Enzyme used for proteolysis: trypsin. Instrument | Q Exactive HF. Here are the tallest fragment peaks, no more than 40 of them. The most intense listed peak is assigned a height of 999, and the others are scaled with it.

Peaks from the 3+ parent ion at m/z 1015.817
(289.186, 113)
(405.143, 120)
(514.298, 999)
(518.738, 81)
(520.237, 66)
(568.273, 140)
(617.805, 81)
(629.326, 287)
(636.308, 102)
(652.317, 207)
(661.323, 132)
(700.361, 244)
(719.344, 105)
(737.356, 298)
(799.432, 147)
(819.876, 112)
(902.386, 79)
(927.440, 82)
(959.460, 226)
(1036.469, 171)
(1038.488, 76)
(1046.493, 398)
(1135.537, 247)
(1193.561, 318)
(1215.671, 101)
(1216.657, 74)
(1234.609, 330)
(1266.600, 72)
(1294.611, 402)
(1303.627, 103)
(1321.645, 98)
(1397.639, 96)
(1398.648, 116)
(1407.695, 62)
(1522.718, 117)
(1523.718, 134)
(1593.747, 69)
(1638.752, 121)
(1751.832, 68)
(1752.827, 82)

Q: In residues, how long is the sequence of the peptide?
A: Number of residues: 30.

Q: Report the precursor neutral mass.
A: Computed: 3044.429 Da. Method: (m/z − 1.00728) × 3.

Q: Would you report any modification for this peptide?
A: Yes. What should be reported: carbamidomethylation on C22.

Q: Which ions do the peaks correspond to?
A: 289.186 y(3), 514.298 y(5), 629.326 y(6), 700.361 y(7), 799.432 y(8), 959.460 y(9), 1046.493 y(10), 1193.561 y(11), 1294.611 y(12), 1407.695 y(13), 1522.718 y(14), 1593.747 y(15), 636.308 b(7), 737.356 b(8), 1036.469 b(11), 518.738 b(11)^2, 1135.537 b(12), 568.273 b(12)^2, 1234.609 b(13), 617.805 b(13)^2, 1321.645 b(14), 661.323 b(14)^2, 1523.718 b(16), 1638.752 b(17), 819.876 b(17)^2, 1751.832 b(18), 719.344 b(8)-18, 1303.627 b(14)-18, 652.317 b(14)-18^2, 405.143 internal SMAD, 1752.827 b(18) 13C

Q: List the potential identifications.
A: AGAEHGLTPSDVVSMADITFSC[Carbamidomethyl]VADPQAAK
Probability correct: 99%

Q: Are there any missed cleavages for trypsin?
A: No missed sites.

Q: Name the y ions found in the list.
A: y3, y5, y6, y7, y8, y9, y10, y11, y12, y13, y14 and y15.

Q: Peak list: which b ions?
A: b7, b8, b11, b12, b13, b14, b16, b17 and b18.